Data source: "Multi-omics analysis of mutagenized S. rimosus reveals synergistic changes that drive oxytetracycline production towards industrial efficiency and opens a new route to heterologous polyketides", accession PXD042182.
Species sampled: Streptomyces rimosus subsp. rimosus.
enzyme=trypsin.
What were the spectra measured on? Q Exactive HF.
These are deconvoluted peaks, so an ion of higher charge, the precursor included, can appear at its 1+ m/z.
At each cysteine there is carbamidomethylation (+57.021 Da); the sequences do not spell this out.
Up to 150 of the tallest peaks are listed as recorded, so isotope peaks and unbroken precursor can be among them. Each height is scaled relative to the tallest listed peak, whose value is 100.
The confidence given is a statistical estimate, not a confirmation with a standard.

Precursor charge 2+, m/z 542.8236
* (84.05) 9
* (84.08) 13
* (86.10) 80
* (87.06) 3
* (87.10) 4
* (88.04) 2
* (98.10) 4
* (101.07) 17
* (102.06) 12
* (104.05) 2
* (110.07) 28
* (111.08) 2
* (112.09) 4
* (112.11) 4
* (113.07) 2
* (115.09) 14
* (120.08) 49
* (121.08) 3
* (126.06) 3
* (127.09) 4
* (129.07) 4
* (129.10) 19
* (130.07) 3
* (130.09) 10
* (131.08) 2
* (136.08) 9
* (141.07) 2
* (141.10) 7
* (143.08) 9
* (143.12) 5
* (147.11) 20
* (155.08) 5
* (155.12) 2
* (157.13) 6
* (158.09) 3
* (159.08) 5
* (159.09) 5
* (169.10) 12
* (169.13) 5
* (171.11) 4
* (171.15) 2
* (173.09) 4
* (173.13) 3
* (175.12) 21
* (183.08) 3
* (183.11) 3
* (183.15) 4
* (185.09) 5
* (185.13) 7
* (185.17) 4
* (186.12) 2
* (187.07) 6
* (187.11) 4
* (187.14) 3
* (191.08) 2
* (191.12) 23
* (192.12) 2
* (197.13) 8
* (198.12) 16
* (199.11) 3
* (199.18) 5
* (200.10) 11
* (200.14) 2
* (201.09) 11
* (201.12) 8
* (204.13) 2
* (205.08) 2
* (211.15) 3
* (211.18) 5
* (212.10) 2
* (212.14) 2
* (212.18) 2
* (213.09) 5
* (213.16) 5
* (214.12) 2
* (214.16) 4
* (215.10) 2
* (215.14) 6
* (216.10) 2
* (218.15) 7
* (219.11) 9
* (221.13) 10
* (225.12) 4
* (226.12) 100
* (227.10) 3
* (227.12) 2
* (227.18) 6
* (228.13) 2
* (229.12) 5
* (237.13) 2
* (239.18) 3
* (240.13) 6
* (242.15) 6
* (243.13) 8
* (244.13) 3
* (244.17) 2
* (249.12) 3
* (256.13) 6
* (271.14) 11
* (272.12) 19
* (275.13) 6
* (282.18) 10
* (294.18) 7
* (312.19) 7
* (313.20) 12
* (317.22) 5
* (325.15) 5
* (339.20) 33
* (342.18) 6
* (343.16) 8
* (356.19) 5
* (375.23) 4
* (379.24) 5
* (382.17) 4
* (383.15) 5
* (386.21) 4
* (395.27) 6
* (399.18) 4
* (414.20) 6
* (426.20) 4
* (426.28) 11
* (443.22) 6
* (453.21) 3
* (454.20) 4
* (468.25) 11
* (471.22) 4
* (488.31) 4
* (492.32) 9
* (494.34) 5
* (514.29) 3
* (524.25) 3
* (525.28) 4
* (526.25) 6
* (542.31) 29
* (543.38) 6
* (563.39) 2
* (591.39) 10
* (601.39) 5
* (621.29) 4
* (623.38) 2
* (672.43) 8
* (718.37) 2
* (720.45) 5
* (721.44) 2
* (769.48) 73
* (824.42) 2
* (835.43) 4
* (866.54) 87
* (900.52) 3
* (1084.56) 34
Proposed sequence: FAPPALLVEK
Match confidence: 99%
Alternatives: nothing close
Formula: C53H85N11O13 | Error: -0.2 ppm | Intensity explained: 37% | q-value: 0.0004 | From protein: Fatty acid oxidation complex subunit alpha (fadJ1, A0ABY3YWH7) | Protein positions: 705-714 | Taxon: Streptomyces rimosus | Order not fixed by the main ion series: F1-A2, V8-E9
Labelled peaks: 147.11 y1; 375.23 y3; 488.31 y4; 601.39 y5; 672.43 y6; 769.48 y7; 866.54 y8; 219.11 b2; 129.10 y1-18; 130.09 y1-17; 191.12 a2; 282.18 int. PAL; 379.24 int. PPAL; 395.27 int. PALL; 492.32 int. PPALL; 494.34 int. PALLV; 591.39 int. PPALLV; 623.38 int. PALLVE; 84.05 imm E-18; 84.08 imm K-17; 86.10 imm L/I; 102.06 imm E; 120.08 imm F; 87.10 imm L/I isotope; 121.08 imm F isotope; 192.12 a2 isotope